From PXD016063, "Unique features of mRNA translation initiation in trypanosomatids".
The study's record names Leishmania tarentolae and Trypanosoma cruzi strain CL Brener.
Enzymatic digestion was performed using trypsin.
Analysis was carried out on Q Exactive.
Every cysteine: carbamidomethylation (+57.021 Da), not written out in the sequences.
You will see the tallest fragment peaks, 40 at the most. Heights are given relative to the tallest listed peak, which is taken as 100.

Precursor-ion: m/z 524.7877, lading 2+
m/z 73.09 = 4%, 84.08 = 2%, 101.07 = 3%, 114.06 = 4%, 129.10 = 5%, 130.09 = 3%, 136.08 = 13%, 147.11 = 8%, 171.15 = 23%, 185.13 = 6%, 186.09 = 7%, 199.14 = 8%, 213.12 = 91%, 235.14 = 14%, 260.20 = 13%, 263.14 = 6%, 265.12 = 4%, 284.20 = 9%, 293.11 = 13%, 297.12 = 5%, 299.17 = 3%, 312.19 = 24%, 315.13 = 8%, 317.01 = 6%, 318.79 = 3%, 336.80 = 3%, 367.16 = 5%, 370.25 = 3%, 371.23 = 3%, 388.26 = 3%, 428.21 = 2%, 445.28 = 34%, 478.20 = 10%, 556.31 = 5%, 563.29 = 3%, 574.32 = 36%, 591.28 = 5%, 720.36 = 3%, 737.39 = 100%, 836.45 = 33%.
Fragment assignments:
147.11 y(1) +K
260.20 y(2) +L
388.26 y(3) +Q
445.28 y(4) +G
574.32 y(5) +E
737.39 y(6) +Y
836.45 y(7) +V
114.06 b(1) +[Acetyl]-A
213.12 b(2) +V
312.19 b(3) +V
129.10 y(1)-H2O
130.09 y(1)-NH3
370.25 y(3)-H2O
371.23 y(3)-NH3
556.31 y(5)-H2O
720.36 y(6)-NH3
185.13 a(2)
284.20 a(3)
171.15 VV-CO internal
186.09 GQ internal
199.14 VV internal
235.14 VY-CO internal
263.14 VY internal
265.12 YE-CO internal
293.11 YE internal
297.12 EGQ-H2O internal
299.17 GQL internal
315.13 EGQ internal
428.21 EGQL internal
478.20 YEGQ internal
84.08 immonium K-NH3
101.07 immonium Q
136.08 immonium Y
Sequence: [Acetyl]-AVVYEGQLK (0.99)
Elemental formula: C48H77N11O15
Theoretical neutral mass: 1047.5601 Da
Mass error: +0.7 ppm
Matched intensity: 95%
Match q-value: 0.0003
Source protein: Activated protein kinase C receptor homolog (Tc00.1047053511211.120, Q4DTN2)
Residues: 2-10
Organism: Trypanosoma cruzi
Residues whose order the peaks leave open: none